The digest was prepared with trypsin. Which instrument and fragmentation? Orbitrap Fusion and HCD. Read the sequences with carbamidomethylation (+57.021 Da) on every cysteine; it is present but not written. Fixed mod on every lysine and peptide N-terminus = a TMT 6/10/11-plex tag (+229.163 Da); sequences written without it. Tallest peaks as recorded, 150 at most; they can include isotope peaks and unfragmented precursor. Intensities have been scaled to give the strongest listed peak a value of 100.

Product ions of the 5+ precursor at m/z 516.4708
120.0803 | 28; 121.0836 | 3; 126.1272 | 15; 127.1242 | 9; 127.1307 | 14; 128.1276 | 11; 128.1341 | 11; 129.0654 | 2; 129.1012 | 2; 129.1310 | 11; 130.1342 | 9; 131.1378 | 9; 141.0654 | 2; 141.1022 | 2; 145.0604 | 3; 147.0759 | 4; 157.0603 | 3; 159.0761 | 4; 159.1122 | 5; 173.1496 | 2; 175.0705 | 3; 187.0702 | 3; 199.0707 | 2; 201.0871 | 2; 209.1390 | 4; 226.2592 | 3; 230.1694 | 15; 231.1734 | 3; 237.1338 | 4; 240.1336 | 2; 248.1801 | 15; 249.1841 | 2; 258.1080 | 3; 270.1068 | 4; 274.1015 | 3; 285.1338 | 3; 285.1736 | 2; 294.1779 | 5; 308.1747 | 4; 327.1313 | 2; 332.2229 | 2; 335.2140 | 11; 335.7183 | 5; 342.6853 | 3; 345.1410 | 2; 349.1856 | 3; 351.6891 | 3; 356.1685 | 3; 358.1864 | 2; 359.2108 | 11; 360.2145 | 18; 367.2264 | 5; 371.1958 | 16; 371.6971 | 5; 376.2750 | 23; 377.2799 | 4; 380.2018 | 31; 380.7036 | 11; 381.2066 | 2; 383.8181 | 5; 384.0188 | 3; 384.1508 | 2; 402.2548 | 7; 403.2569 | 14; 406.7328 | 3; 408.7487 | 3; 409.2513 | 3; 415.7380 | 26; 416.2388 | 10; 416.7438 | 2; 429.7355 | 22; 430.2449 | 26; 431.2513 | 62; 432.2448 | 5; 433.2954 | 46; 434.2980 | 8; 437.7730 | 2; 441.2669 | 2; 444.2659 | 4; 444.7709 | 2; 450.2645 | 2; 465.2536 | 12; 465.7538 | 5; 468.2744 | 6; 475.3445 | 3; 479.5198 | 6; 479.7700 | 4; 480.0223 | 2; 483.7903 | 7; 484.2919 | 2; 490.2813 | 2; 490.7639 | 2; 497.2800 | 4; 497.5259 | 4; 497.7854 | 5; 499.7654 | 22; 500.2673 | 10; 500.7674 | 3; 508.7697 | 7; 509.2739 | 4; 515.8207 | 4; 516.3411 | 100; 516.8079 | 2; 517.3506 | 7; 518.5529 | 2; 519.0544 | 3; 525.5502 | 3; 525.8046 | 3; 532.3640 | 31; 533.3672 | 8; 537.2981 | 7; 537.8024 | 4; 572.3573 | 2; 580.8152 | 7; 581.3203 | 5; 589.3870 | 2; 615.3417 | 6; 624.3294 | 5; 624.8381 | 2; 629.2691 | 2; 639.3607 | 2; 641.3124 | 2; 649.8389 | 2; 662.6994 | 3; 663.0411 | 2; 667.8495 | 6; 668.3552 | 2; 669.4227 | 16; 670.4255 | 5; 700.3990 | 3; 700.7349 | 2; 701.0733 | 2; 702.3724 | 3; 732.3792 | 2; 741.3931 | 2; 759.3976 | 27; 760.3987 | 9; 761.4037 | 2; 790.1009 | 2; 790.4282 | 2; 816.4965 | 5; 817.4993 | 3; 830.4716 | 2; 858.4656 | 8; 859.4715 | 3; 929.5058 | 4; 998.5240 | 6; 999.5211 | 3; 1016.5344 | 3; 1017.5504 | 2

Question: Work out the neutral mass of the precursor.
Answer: Neutral mass: 2577.318 Da; formula: (m/z − 1.00728) × 5.

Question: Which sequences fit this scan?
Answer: HTFSGVASVESSSGEAFHVGK, 0.99

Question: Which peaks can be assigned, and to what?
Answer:
| m/z | ion |
|---|---|
| 433.30 | y2 |
| 532.36 | y3 |
| 380.20 | b5^2 |
| 120.08 | F immonium |
| 759.40 | b5 |
| 376.28 | y1 |
| 499.77 | b8-18^2 |
| 429.74 | b6^2 |
| 669.42 | y4 |
| 371.20 | b5-18^2 |
| 230.17 | tag ion |
| 126.13 | tag reporter |
| 127.13 | tag reporter |
| 465.25 | b7^2 |
| 335.21 | y4^2 |
| 128.13 | tag reporter |
| 380.70 | b5^2+i |
| 128.13 | tag reporter |
| 129.13 | tag reporter |
| 500.27 | b8-18^2+i |
| 127.12 | tag reporter |
| 130.13 | tag reporter |
| 131.14 | tag reporter |
| 760.40 | b5+i |
| 858.47 | b6 |
| 434.30 | y2+i |
| 533.37 | y3+i |
| 580.82 | y9^2 |
| 508.77 | b8^2 |
| 537.30 | y8^2 |
| 615.34 | b3 |
| 468.27 | b2 |
| 667.85 | y11^2 |
| 998.52 | b8-18 |
| 367.23 | b1 |
| 670.43 | y4+i |
| 465.75 | b7^2+i |
| 371.70 | b5-18^2+i |
| 581.32 | y9^2+i |
| 624.33 | y10^2 |
| 816.50 | y5 |
| 335.72 | y4^2+i |
| 147.08 | internal SS-28 |
| 209.14 | internal HV-28 |
| 308.17 | b3^2 |
| 509.27 | b8^2+i |
| 237.13 | internal HV |
| 444.27 | y6^2 |
| 537.80 | y8^2+i |
| 929.51 | b7 |
| 159.08 | internal AS |
| 377.28 | y1+i |
| 408.75 | y5^2 |
| 258.11 | internal GEA |
| 187.07 | internal GE |
| 702.37 | b4 |
| 500.77 | b8-18^2+2i |
| 285.13 | internal FH |
| 999.52 | b8-18+i |
| 175.07 | internal SS |
| 1016.53 | b8 |
| 351.69 | b4^2 |
| 342.69 | b4-18^2 |
| 274.10 | internal SGE |
| 859.47 | b6+i |
| 121.08 | F immonium+i |
| 157.06 | internal SS-18 |
| 356.17 | internal AFH |
| 145.06 | internal SG |
| 409.25 | y5^2+i |
| 231.17 | tag ion+i |
| 817.50 | y5+i |
| 345.14 | internal SGEA |
| 381.21 | b5^2+2i |
| 830.47 | a6 |
| 668.36 | y11^2+i |
| 444.77 | y6^2+i |
| 450.26 | b2-18 |
| 201.09 | internal EA |
| 741.39 | b5-18 |
| 761.40 | b5+2i |
| 141.07 | internal AS-18 |

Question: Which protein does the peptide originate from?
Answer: Alpha-2-HS-glycoprotein (AHSG, P12763, Bos taurus), residues 313 to 333.

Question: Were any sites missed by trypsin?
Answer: Missed cleavages: none.

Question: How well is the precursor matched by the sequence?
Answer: Calc. m/z 516.4719, error -2.0 ppm.

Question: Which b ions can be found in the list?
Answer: b1, b2, b3, b4, b5, b6, b7 and b8.